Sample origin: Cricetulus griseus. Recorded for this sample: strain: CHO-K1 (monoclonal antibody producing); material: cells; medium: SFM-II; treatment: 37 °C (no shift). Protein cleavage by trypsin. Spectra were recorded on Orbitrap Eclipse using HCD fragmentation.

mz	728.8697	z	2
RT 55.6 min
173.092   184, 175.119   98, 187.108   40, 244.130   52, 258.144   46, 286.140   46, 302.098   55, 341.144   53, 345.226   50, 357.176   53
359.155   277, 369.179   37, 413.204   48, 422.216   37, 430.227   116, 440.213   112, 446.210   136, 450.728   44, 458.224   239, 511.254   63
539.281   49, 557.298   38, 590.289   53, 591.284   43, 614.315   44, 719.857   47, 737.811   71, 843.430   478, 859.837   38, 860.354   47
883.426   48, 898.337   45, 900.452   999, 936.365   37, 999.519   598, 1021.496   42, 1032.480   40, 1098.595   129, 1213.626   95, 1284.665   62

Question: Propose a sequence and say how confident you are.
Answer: {"TAADVVGPGVNSVDR": "secure"}

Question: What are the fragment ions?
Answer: 173.092 (b2); 175.119 (y1); 187.108 (internal SV); 244.130 (b3); 286.140 (internal ADV); 341.144 (b4-H2O); 357.176 (internal AADV); 359.155 (b4); 422.216 (y8^2+); 430.227 (a5); 440.213 (b5-H2O); 450.728 (y9^2+); 458.224 (b5); 539.281 (b6-H2O); 557.298 (b6); 590.289 (y5); 614.315 (b7); 719.857 (p-H2O^2+); 843.430 (y8); 883.426 (y9-NH3); 900.452 (y9); 999.519 (y10); 1098.595 (y11); 1213.626 (y12); 1284.665 (y13)

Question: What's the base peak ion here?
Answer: That's y9 at m/z 900.452, in other words the last 9 residues (GPGVNSVDR), charge 1+.

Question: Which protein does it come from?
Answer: OTU domain-containing protein 4 (Otud4, A0A8C2QDI9), residues 993 to 1007; it is shared, with other genes numbering 2.